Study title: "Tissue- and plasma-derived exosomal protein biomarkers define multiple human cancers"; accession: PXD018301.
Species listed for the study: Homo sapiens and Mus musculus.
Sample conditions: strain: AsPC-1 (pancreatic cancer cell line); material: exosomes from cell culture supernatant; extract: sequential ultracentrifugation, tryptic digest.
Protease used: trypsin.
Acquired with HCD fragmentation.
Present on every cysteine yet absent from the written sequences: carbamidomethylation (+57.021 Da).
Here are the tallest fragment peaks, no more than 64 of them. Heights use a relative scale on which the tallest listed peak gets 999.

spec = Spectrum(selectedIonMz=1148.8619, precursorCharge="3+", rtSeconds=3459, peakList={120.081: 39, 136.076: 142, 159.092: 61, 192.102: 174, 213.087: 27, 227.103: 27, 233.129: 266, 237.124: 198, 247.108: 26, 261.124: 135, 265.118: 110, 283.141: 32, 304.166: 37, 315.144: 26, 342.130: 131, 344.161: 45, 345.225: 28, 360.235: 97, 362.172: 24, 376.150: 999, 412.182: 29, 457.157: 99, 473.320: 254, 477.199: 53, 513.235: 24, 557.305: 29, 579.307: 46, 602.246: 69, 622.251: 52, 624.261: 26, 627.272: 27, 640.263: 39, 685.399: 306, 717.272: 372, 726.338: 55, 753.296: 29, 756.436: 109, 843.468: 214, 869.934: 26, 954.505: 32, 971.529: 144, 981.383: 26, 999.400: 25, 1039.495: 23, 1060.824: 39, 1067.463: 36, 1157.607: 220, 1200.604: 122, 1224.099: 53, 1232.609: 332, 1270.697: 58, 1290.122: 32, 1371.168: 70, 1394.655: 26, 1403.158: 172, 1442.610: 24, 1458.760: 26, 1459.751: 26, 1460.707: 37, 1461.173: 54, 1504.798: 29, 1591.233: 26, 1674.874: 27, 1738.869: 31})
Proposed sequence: YTPYDPEDPGQETNVSM(+15.99)SFIWQSAPDIGRK
Match confidence: confident
Modified residues: oxidation on M17 | Molecular formula: C152H222N38O52S | Theoretical neutral mass: 3443.5616 Da | Error: +0.7 ppm | Explained intensity: 89% | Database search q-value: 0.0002 | Order not fixed by the main ion series: Y1-T2, Y4-D5, P6-E7, P9-V15, S16-M17, S18-F19, P25-D26, G28-K30
Identified fragments: int PYD = 376.15, int PYDPED = 717.27, y22++ = 1232.61, y6+ = 685.40, int PY-CO = 233.13, y4+ = 473.32, y10+ = 1157.61, y8+ = 843.47, a2+ = 237.12, y25++ = 1403.16, y9+ = 971.53, imm(Y) = 136.08, int PY = 261.12, int DPE = 342.13, y22-CH4SO++ = 1200.60, b2+ = 265.12, y7+ = 756.44, int DPED = 457.16, y3+ = 360.24, y25-CH4SO++ = 1371.17, int PYDPE = 602.25, imm(W) = 159.09, y11+ = 1270.70, int TPYD = 477.20, b5-H2O+ = 622.25, y10++ = 579.31, b3-H2O+ = 344.16, imm(F) = 120.08, b5+ = 640.26, y28+++ = 1060.82, y23++ = 1290.12, int PGQ = 283.14, y9-NH3+ = 954.51, y15+ = 1738.87, int PGQE = 412.18, y13+ = 1504.80, int DP = 213.09, int PGQETN = 627.27, int PE = 227.10, int WQ = 315.14, y25-NH3++ = 1394.66, int PEDPGQ = 624.26, b8+ = 981.38, y15++ = 869.93, b2-H2O+ = 247.11, b3+ = 362.17, int PGQET = 513.24